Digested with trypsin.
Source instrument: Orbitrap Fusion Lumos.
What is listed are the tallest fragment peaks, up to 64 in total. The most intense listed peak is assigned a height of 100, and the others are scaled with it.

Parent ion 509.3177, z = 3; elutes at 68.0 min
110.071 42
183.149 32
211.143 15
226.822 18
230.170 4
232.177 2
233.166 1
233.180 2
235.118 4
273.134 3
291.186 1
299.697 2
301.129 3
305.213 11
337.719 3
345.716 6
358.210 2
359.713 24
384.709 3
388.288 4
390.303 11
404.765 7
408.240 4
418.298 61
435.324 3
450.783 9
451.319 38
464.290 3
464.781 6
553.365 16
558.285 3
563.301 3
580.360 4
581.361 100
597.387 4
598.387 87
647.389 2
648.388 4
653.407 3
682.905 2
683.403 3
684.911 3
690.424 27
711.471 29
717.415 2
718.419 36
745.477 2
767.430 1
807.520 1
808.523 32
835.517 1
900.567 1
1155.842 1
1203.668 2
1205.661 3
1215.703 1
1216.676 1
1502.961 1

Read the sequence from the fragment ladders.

Precursor record: m/z 509.3177 | charge 3+ | neutral mass 1524.931 Da.

Stepping through the y ions from the C-terminus, beginning from water plus a proton (19.018):
y1 451.319: +432.301 = K(+304.21)
y2 598.387: +147.068 = F
y3 711.471: +113.084 = L/I
y4 808.523: +97.052 = P
From the final y ion to the full peptide (MH+): 717.42 = an unread stretch

b ladder, starting at 1.007 for a proton, read from the N-terminus:
b1 418.298: +417.291 = L/I with the terminal +304.21
b2 581.361: +163.063 = Y
b3 718.419: +137.058 = H

We match the spectrum to [TMTpro]-LYHPLFK[TMTpro], calculated mass 1524.931 Da. The masses do not tell L from I, so that choice is not read from the ladders.

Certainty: 99%
Interpreted peaks: H immonium 110.07, internal PL-CO 183.15, internal PL 211.14, internal HP 235.12, internal YH-CO 273.13, y2-NH3²⁺ 291.19, y2²⁺ 299.70, internal YH 301.13, cleaved tag 305.21, internal PLF 358.21, b3²⁺ 359.71, a1 390.30, y4²⁺ 404.77, b4²⁺ 408.24, b1 418.30, y1 451.32, b5²⁺ 464.78, a2 553.37, b2 581.36, y2 598.39, a3 690.42, y3 711.47, b3 718.42, y4 808.52